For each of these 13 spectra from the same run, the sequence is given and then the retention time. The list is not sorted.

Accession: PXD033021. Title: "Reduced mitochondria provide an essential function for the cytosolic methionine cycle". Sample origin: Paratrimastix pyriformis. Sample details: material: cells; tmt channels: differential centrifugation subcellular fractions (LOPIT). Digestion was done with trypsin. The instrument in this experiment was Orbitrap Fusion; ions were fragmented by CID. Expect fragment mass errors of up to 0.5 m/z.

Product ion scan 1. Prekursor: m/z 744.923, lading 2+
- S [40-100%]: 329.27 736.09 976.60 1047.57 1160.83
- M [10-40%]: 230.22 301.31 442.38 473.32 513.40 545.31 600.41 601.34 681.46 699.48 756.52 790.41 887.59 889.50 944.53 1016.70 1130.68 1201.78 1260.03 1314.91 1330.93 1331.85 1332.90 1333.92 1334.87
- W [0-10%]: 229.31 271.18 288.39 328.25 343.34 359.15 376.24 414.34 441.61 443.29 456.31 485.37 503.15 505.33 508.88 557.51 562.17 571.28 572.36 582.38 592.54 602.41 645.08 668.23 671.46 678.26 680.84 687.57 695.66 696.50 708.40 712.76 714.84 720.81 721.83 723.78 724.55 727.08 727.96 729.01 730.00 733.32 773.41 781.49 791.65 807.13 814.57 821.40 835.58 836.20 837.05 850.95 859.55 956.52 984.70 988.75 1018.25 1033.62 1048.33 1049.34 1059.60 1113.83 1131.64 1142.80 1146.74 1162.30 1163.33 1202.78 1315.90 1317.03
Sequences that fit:
  (+229.16)-VLASVGMENAIR [near certain, 99%]
Ions assigned: 1160.83 y11 | 1047.57 y10 | 976.60 y9 | 736.09 parent-H2O^2+ | 329.27 b1 | 473.32 y4 | 442.38 b2 | 790.41 y7 | 1016.70 b8 | 513.40 b3 | 600.41 b4 | 301.31 a1 | 699.48 b5 | 889.50 y8 | 1201.78 b10 | 756.52 b6 | 681.46 b5-H2O | 1314.91 b11 | 887.59 b7 | 1130.68 b9 | 582.38 b4-H2O | 733.32 y6 | 456.31 y4-NH3 | 671.46 a5 | 602.41 y5 | 414.34 a2 | 859.55 a7 | 271.18 y2-NH3 | 485.37 a3 | 1315.90 b11 M+1 | 288.39 y2 | 1131.64 b9 M+1 | 443.29 b2 M+1 | 773.41 y7-NH3 | 1202.78 b10 M+1
tR = 101.6 min

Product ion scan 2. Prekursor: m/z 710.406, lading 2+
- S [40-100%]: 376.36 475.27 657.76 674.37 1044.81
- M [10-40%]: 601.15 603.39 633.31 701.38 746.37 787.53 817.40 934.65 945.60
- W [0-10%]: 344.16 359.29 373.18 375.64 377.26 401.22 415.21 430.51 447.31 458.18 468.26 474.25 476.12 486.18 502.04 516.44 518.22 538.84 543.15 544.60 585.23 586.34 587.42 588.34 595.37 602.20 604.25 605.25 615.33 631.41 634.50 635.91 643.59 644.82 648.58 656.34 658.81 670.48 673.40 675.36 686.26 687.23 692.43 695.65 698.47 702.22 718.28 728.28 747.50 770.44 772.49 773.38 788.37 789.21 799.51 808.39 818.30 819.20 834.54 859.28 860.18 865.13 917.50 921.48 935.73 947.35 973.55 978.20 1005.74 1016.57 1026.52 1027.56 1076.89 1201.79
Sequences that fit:
  DDIAAFIAQVK(+229.16) [near certain, 99%]
Ions assigned: 376.36 y1 | 674.37 y4 | 475.27 y2 | 603.39 y3 | 746.37 b7 | 817.40 b8 | 945.60 b9 | 633.31 b6 | 787.53 y5 | 934.65 y6 | 701.38 parent-H2O^2+ | 486.18 b5 | 1005.74 y7 | 728.28 b7-H2O | 675.36 y4 M+1 | 615.33 b6-H2O | 799.51 b8-H2O | 538.84 y8^2+ | 476.12 y2 M+1 | 1026.52 b10-H2O | 605.25 a6 | 415.21 b4 | 604.25 y3 M+1 | 377.26 y1 M+1 | 586.34 y3-NH3 | 634.50 b6 M+1 | 344.16 b3 | 770.44 y5-NH3 | 818.30 b8 M+1 | 747.50 b7 M+1 | 788.37 y5 M+1 | 935.73 y6 M+1
tR = 135.3 min

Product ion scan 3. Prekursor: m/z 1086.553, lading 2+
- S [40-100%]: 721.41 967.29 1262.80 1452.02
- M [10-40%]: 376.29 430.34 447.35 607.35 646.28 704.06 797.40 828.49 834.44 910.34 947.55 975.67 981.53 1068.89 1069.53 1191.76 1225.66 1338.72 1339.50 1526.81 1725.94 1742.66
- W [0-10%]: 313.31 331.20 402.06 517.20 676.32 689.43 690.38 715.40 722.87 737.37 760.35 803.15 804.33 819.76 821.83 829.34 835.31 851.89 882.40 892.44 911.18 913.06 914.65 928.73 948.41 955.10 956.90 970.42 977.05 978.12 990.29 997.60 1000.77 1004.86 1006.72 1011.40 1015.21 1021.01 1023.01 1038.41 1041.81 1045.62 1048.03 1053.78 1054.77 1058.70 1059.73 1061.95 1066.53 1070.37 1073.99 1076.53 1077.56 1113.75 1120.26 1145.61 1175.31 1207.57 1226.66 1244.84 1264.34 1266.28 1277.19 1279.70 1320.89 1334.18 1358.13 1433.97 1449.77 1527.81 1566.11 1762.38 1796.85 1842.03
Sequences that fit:
  (+229.16)-TVSEC(+47.98)LADELINC(+57.02)AK(+229.16) [very likely, 90%]
Ions assigned: 721.41 y4 | 1262.80 y9 | 1452.02 b11 | 834.44 y5 | 910.34 b6 | 947.55 y6 | 1191.76 y8 | 828.49 y12^2+ | 646.28 b4 | 981.53 b7 | 430.34 b2 | 1225.66 b9 | 1338.72 b10 | 797.40 b5 | 376.29 y1 | 1725.94 b13 | 607.35 y3 | 1526.81 y11 | 1742.66 y13 | 447.35 y2 | 882.40 a6 | 1076.53 y7 | 331.20 b1 | 835.31 y5 M+1 | 1226.66 b9 M+1 | 1058.70 y7-H2O | 948.41 y6 M+1 | 911.18 b6 M+1 | 1527.81 y11 M+1 | 892.44 b6-H2O | 1207.57 b9-H2O | 1244.84 y9-H2O | 1796.85 b14 | 517.20 b3 | 1842.03 y14
tR = 150.1 min

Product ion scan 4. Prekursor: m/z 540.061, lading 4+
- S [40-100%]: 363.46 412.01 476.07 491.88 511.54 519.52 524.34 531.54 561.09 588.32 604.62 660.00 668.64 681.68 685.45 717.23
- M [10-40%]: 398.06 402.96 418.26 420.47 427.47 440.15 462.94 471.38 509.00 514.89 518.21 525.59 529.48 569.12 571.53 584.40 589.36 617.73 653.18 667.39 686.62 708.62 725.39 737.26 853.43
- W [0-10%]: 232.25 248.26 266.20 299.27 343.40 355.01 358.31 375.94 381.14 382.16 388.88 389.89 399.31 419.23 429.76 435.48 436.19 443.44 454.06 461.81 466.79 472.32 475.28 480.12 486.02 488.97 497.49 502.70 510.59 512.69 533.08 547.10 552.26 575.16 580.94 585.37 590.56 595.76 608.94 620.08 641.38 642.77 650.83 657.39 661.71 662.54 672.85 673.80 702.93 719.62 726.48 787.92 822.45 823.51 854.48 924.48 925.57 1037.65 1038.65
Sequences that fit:
  (+229.16)-GAILTHQAVLAGAHGIWGR [near certain, 99%]
Ions assigned: 604.62 y12^2+ | 476.07 b7^2+ | 588.32 y5 | 668.64 y13^2+ | 491.88 y14^3+ | 681.68 b12^2+ | 511.54 b8^2+ | 685.45 b5 | 363.46 y6^2+ | 561.09 b9^2+ | 531.54 y4 | 524.34 b14^3+ | 717.23 b13^2+ | 519.52 y10^2+ | 412.01 b6^2+ | 569.12 y11^2+ | 617.73 b10^2+ | 589.36 y5 M+1 | 584.40 b4 | 462.94 y9^2+ | 653.18 b11^2+ | 737.26 y14^2+ | 667.39 b5-H2O | 418.26 y3 | 686.62 b5 M+1 | 525.59 y15^3+ | 471.38 b3 | 725.39 y6 | 853.43 y8 | 427.47 y8^2+ | 924.48 y9 | 585.37 b4 M+1 | 822.45 b6 | 726.48 y6 M+1 | 854.48 y8 M+1 | 419.23 y3 M+1 | 925.57 y9 M+1 | 1037.65 y10 | 472.32 b3 M+1 | 358.31 b2 | 823.51 b6 M+1 | 232.25 y2 | 1038.65 y10 M+1
tR = 92.3 min

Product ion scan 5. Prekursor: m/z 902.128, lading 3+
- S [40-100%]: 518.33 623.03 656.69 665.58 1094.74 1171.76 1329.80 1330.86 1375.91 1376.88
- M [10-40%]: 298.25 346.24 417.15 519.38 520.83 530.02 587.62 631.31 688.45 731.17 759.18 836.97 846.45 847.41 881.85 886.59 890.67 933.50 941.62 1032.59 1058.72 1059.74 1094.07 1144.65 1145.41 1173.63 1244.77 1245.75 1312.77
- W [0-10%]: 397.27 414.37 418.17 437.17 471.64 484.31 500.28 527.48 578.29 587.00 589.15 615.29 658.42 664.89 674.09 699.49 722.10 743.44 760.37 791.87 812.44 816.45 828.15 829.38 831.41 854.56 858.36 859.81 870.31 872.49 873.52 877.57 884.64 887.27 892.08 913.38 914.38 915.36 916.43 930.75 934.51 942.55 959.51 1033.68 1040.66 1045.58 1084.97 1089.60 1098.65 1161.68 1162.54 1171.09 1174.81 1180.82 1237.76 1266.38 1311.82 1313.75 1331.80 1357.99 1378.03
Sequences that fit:
  (+229.16)-LALESESVDAMPAEVSSQLTANGR [near certain, 99%]
Ions assigned: 1375.91 b11 | 623.03 b10^2+ | 1376.88 b11 M+1 | 665.58 y13^2+ | 1330.86 y13 M+1 | 1329.80 y13 | 656.69 b4 or y13-H2O^2+ | 518.33 y5 | 1244.77 b10 | 933.50 y9 | 417.15 y4 | 587.62 b9^2+ | 631.31 y6 | 886.59 b15^2+ | 1094.07 b19^2+ | 346.24 y3 | 846.45 y8 | 1245.75 b10 M+1 | 1144.65 b20^2+ or y11-NH3 | 836.97 b14^2+ | 1058.72 b8 | 530.02 b8^2+ | 1032.59 y10 | 731.17 y14^2+ | 941.62 b7-H2O | 1173.63 b9 | 519.38 y5 M+1 | 847.41 y8 M+1 | 872.49 b6 | 1033.68 y10 M+1 | 934.51 y9 M+1 | 1161.68 y11 | 527.48 b3 | 959.51 b7 | 414.37 b2 | 418.17 y4 M+1 | 500.28 y5-H2O | 854.56 b6-H2O | 743.44 b5 | 1162.54 y11 M+1 | 1040.66 b8-H2O | 1089.60 y21^2+ | 1174.81 b9 M+1 | 942.55 b7-H2O M+1
tR = 129.8 min

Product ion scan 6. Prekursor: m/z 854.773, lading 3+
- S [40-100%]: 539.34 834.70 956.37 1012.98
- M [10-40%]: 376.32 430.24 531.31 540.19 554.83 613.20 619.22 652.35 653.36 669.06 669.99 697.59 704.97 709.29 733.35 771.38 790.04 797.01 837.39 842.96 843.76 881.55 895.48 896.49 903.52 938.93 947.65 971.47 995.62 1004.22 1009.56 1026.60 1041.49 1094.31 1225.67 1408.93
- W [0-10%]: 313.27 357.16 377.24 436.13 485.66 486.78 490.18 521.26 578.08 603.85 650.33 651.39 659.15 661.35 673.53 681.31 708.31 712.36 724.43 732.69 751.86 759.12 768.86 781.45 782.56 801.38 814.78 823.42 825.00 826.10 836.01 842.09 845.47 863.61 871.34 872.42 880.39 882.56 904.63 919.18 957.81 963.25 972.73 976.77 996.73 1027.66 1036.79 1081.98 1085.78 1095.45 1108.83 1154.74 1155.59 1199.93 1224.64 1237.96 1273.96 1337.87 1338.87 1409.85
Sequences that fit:
  (+229.16)-C(+57.02)FLTEQTDLAQMNEIYK(+229.16) [near certain, 99%]
Ions assigned: 956.37 b14^2+ | 834.70 b12^2+ | 1012.98 b15^2+ | 539.34 y2 | 1094.31 b16^2+ | 704.97 b10^2+ | 376.32 y1 | 895.48 y5 | 652.35 y3 | 540.19 y2 M+1 | 613.20 y8^2+ or b8^2+ | 733.35 b4-H2O | 1009.56 y6-NH3 | 1026.60 y6 | 896.49 y5 M+1 | 1225.67 y8 | 653.36 y3 M+1 | 1027.66 y6 M+1 | 781.45 y4 | 768.86 b11^2+ or y11-H2O^2+ | 842.09 y12^2+ | 880.39 b5 | 650.33 b3 | 377.24 y1 M+1 | 521.26 y2-H2O | 782.56 y4 M+1 | 1224.64 b8 | 1154.74 y7
tR = 131.2 min

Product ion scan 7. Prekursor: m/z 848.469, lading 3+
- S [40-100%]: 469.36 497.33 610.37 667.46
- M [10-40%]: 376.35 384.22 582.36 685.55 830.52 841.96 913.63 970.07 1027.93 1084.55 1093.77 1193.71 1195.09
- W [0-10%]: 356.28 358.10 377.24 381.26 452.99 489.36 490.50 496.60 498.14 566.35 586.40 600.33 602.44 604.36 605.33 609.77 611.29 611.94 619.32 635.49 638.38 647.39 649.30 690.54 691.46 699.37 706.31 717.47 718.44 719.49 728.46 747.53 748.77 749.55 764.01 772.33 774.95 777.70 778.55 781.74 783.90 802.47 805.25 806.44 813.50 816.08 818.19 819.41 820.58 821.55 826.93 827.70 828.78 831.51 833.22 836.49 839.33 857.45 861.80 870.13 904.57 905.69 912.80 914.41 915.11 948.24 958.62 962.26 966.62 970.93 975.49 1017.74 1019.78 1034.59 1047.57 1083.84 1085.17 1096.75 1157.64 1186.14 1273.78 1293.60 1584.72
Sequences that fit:
  (+229.16)-QMC(+57.02)GVVIPRPEADQMLLK(+229.16) [near certain, 99%]
Ions assigned: 1027.93 b16^2+ or y16^2+ | 1084.55 b17^2+ | 376.35 y1 | 841.96 b13^2+ | 1093.77 y17^2+ | 489.36 y2 or b2 | 861.80 y5 or y13-NH3^2+ | 904.57 b6 | 1017.74 b7 | 820.58 y12^2+ | 948.24 y15^2+ | 870.13 y13^2+ | 602.44 y3 | 649.30 b3 | 1273.78 y9 | 706.31 b4 | 764.01 y11^2+ | 905.69 b6 M+1 | 958.62 y6-H2O | 1047.57 y7
tR = 115.3 min

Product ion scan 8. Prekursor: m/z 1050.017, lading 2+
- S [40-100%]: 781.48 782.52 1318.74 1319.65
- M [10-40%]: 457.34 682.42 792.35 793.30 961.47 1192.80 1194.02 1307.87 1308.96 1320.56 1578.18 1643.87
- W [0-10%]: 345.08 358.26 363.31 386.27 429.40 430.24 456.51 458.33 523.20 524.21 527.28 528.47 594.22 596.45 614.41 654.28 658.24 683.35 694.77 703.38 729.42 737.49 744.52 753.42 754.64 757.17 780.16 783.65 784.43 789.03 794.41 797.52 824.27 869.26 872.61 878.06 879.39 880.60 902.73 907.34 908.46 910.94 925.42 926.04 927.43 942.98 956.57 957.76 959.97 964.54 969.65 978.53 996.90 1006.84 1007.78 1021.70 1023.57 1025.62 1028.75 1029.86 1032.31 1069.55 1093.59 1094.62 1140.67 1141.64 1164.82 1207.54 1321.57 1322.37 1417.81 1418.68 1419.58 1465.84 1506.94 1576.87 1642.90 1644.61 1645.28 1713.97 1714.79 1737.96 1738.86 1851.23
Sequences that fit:
  (+229.16)-GVAPQVPQWDPTAC(+57.02)IAC(+57.02) [near certain, 99%]
Ions assigned: 781.48 b6 | 1318.74 y11 | 782.52 b6 M+1 | 457.34 b3 | 1307.87 b10 | 792.35 y7 | 1192.80 b9 | 793.30 y7 M+1 | 682.42 b5 | 907.34 y8 | 1642.90 y14 | 1576.87 b13 | 386.27 b2 | 458.33 b3 M+1 | 523.20 y4 | 1418.68 y12 M+1 | 1417.81 y12 | 358.26 a2 | 524.21 y4 M+1 | 594.22 y5 | 363.31 y3
tR = 140.5 min

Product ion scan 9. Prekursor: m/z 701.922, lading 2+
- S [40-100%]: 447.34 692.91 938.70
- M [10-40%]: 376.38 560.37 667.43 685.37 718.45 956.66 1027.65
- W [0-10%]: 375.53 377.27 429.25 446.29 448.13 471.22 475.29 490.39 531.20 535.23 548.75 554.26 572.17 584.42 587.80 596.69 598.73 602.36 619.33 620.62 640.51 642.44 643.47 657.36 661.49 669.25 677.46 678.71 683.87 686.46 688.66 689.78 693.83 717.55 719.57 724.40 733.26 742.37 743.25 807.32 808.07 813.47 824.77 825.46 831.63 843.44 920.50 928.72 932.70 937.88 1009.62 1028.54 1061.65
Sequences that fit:
  DLIETLGTIAK(+229.16) [near certain, 99%]
Ions assigned: 447.34 y2 | 692.91 parent-H2O^2+ | 956.66 b9 | 718.45 y5 | 376.38 y1 | 1027.65 b10 | 560.37 y3 | 685.37 b6 | 667.43 b6-H2O | 843.44 b8 | 661.49 y4 | 1009.62 b10-H2O | 825.46 b8-H2O | 742.37 b7 | 831.63 y6 | 932.70 y7 | 572.17 b5 | 743.25 b7 M+1 | 1028.54 b10 M+1 | 471.22 b4 | 377.27 y1 M+1 | 686.46 b6 M+1 | 719.57 y5 M+1
tR = 133.5 min

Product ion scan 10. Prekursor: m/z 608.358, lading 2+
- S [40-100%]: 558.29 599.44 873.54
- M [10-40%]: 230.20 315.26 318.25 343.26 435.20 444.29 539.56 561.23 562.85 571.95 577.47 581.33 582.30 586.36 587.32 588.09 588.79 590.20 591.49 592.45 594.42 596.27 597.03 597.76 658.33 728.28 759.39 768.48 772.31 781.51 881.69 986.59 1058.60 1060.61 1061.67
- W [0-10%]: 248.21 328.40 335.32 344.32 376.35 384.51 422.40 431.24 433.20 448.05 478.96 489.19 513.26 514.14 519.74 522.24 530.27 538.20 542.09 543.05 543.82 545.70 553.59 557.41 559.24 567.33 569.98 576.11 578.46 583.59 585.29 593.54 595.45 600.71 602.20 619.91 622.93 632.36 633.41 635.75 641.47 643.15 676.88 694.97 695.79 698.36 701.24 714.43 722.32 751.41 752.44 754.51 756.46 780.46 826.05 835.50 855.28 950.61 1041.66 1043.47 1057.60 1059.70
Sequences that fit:
  (+229.16)-ITNPLLC(+57.02)R [near certain, 99%]
Ions assigned: 599.44 parent-H2O^2+ | 873.54 y7 | 558.29 b3 | 881.69 b6 | 768.48 b5 | 343.26 b1 | 658.33 y5 | 315.26 a1 | 772.31 y6 | 561.23 y4 | 444.29 b2 | 1041.66 b7 | 559.24 b3 M+1 | 431.24 y3-NH3 | 530.27 a3 | 751.41 b5-NH3
tR = 92.5 min

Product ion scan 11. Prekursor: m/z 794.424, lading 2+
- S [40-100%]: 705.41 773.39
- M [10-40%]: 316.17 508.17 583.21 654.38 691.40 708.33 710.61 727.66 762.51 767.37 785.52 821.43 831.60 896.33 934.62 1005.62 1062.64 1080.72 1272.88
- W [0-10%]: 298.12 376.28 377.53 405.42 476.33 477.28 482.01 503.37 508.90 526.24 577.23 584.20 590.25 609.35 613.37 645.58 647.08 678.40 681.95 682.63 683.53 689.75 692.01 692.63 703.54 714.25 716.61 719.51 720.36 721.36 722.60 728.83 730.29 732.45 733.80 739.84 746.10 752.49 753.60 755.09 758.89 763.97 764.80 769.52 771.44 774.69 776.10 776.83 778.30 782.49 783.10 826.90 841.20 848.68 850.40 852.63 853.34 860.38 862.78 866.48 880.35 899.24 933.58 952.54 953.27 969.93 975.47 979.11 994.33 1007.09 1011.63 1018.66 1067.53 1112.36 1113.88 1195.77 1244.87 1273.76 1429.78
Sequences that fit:
  (+229.16)-YDTVIIAGPIHC(+57.02) [near certain, 99%]
Ions assigned: 705.41 b11^2+ | 1005.62 b7 | 934.62 b6 | 1272.88 b10 | 785.52 parent-H2O^2+ | 821.43 b5 | 1062.64 b8 | 654.38 y6 | 316.17 y2 | 583.21 y5 | 691.40 b4-NH3 | 767.37 y7 | 508.17 b2 or y4-H2O | 708.33 b4 | 1080.72 y10 | 526.24 y4 | 1273.76 b10 M+1 | 609.35 b3 | 298.12 y2-H2O | 1195.77 y11 | 584.20 y5 M+1
tR = 115.9 min

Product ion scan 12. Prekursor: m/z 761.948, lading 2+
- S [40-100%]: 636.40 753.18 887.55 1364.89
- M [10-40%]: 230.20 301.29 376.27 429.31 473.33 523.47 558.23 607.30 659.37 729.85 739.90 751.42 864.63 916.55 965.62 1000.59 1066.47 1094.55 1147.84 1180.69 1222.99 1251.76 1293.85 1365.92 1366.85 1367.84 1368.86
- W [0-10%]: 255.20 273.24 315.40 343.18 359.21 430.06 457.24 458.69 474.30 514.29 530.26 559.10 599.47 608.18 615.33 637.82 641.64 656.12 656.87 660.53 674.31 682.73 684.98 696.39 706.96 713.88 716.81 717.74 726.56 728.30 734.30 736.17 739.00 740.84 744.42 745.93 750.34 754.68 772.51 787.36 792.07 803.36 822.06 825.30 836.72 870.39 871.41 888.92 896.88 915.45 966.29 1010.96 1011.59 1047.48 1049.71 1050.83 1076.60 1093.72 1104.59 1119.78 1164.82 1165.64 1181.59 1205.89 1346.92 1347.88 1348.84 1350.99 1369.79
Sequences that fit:
  (+229.16)-AQETIDLFK(+229.16) [near certain, 99%]
Ions assigned: 887.55 b6 | 636.40 y3 | 753.18 parent-H2O^2+ | 965.62 y6 | 376.27 y1 | 751.42 y4 | 558.23 b3 | 659.37 b4 | 1147.84 b8 | 523.47 y2 | 1000.59 b7 | 429.31 b2 | 1094.55 y7 | 864.63 y5 | 301.29 b1 | 772.51 b5 | 530.26 a3 | 1076.60 y7-H2O | 273.24 a1 | 559.10 b3 M+1 | 660.53 b4 M+1 | 870.39 b6-NH3 | 359.21 y1-NH3
tR = 110.0 min

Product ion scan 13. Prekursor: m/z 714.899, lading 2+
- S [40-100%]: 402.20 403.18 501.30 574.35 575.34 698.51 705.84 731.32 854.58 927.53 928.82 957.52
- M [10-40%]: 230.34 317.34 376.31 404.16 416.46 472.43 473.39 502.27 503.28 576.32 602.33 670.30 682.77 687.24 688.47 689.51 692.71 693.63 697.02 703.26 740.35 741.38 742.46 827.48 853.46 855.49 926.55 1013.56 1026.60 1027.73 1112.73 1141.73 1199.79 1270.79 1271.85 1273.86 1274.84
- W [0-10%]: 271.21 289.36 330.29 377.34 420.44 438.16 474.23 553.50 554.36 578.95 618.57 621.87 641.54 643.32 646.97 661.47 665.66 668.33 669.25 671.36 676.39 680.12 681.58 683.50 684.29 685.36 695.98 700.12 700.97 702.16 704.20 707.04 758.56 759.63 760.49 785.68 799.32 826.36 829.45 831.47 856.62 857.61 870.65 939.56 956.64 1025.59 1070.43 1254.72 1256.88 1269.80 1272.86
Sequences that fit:
  (+229.16)-SVGEEPELALR [near certain, 99%]
Ions assigned: 698.51 y6 | 574.35 a4 | 705.84 parent-H2O^2+ | 731.32 b5 | 957.52 b7 | 472.43 y4 | 602.33 b4 | 827.48 y7 | 1013.56 y9 | 1141.73 b9 | 1112.73 y10 | 317.34 b1 | 416.46 b2 | 289.36 a1 | 956.64 y8 | 1254.72 b10 | 1070.43 b8 | 271.21 y2-NH3
tR = 85.8 min